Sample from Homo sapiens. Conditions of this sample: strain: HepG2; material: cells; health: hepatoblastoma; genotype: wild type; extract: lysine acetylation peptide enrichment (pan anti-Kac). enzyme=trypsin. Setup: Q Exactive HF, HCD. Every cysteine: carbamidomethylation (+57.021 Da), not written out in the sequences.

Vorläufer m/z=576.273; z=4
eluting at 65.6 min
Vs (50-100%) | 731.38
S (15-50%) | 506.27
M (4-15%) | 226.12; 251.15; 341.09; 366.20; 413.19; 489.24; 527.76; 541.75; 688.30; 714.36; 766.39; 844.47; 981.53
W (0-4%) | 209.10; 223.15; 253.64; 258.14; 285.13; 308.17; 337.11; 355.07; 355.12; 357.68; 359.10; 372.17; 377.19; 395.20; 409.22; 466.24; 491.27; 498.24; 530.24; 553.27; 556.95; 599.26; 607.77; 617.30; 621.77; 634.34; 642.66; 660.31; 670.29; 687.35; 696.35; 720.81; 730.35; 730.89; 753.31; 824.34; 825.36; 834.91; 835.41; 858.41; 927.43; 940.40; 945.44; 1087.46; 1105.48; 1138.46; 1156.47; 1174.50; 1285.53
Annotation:
- y3, 409.22
- y4, 506.27
- y4²⁺, 253.64
- y5, 634.34
- y6, 731.38
- y6²⁺, 366.20
- y7, 844.47
- y8, 981.53
- y8²⁺, 491.27
- y12²⁺, 687.35
- y14²⁺, 766.39
- y15²⁺, 834.91
- y15³⁺, 556.95
- y17³⁺, 642.66
- y4-NH3, 489.24
- y6-NH3, 714.36
- y6-NH3²⁺, 357.68
- b3-H2O, 359.10
- b7-H2O, 824.34
- b11-H2O, 1156.47
- int HA, 209.10
- int HL-CO, 223.15
- int PQ, 226.12
- int HL, 251.15
- int SK[Acetyl], 258.14
- int FH, 285.13
- int K[Acetyl]H, 308.17
- int SFH, 372.17
- int SK[Acetyl]H-H2O, 377.19
- int SK[Acetyl]H, 395.20
- int SK[Acetyl]HA, 466.24
- y15²⁺ isotope, 835.41
Proposed sequence: ESCSK[Acetyl]HASGTSFHLPQPSFR
Certainty: 95%
Alternatives: none in contention
Monoisotopic mass: 2301.0597 Da
Cleavages seen: 10 of 19
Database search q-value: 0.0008
Protein's organism: Homo sapiens
Neutral mass: 2301.063 Da
Residues the ladder does not order: E1-C3, S4-K5, A7-S8, G9-F12, S18-R20